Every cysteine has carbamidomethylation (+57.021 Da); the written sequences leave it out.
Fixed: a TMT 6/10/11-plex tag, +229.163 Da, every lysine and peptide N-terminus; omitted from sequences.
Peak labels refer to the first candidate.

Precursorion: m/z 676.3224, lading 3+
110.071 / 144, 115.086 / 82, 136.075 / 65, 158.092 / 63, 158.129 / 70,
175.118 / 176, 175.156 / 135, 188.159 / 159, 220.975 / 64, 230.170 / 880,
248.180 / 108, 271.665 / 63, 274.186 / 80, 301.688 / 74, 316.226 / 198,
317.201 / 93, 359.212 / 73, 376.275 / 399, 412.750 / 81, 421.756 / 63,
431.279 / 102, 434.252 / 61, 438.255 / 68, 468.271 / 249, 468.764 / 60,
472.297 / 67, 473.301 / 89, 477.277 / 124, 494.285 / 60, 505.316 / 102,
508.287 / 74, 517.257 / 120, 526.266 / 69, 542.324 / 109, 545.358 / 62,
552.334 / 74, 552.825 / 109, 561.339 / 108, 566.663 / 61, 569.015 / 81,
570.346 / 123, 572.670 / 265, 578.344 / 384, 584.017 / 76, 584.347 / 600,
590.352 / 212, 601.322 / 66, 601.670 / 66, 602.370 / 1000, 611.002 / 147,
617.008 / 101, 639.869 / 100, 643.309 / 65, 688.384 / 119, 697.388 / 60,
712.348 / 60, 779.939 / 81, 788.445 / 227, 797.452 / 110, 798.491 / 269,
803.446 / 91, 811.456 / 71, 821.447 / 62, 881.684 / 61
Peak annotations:
376.275	y1
505.316	y2
602.370	y3
301.688	y3++
798.491	y5
317.201	b1
473.301	b2
542.324	b3-H3PO4
271.665	b3-H3PO4++
230.170	whole tag
Proposed sequence: SRS[Phospho]VS[Phospho]RS[Phospho]PVPEK
Certainty: 95%
Modifications: phosphorylation on S3, phosphorylation on S5 and phosphorylation on S7 | Theoretical neutral mass: 2025.9457 Da | Precursor mass error: -0.1 ppm | Protein match: Serine/arginine-rich splicing factor 5 (SRSF5, Q13243) | Protein's organism: Homo sapiens | Order not shown by the fragments: S3-S7, P8-V9

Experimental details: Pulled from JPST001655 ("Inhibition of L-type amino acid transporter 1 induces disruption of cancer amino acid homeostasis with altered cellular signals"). The sample was prepared from Homo sapiens. Conditions of this sample: material: biliary tract cancer cells; strain: KKU-100; time: 30 min; extract: Fe(III)-IMAC phosphopeptide enrichment. Proteins were digested with trypsin. Acquired on Q Exactive.